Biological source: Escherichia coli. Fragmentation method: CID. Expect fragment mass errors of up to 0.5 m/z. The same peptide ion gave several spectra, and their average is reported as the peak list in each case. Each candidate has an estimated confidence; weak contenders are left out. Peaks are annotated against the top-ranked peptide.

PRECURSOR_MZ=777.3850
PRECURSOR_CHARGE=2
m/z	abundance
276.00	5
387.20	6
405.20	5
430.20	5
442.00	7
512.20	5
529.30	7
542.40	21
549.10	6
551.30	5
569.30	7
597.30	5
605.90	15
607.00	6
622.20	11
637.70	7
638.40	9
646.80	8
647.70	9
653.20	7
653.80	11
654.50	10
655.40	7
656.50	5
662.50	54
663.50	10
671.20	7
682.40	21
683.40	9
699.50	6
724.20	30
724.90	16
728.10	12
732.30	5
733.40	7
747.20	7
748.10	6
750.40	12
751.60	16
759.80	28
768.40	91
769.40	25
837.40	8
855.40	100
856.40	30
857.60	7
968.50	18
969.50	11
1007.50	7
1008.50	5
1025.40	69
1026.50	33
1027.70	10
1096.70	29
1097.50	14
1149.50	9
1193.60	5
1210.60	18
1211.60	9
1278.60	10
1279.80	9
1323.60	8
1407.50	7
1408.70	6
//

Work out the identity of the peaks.
387.20  y_3-H2O+
405.20  y_3+
430.20  a_4+
512.20  b_5-NH3+
529.30  b_5+
542.40  y_4+
569.30  b_6-NH3+
605.90  y_11++
662.50  y_12++
671.20  y_5+
682.40  b_7-NH3+
683.40  b_7-NH3+ iso1
699.50  b_7+
728.10  y_13++
750.40  y_6-H2O+
837.40  y_7-H2O+
855.40  y_7+
856.40  y_7+ iso1
968.50  y_8+
969.50  y_8+ iso1
1007.50  y_9-H2O+
1025.40  y_9+
1026.50  y_9+ iso1
1096.70  y_10+
1097.50  y_10+ iso1
1149.50  b_11+
1193.60  y_11-NH3+
1210.60  y_11+
1211.60  y_11+ iso1
1278.60  b_12+
1323.60  y_12+

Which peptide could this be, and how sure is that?
VMLNAGLSPEHEEK (99%)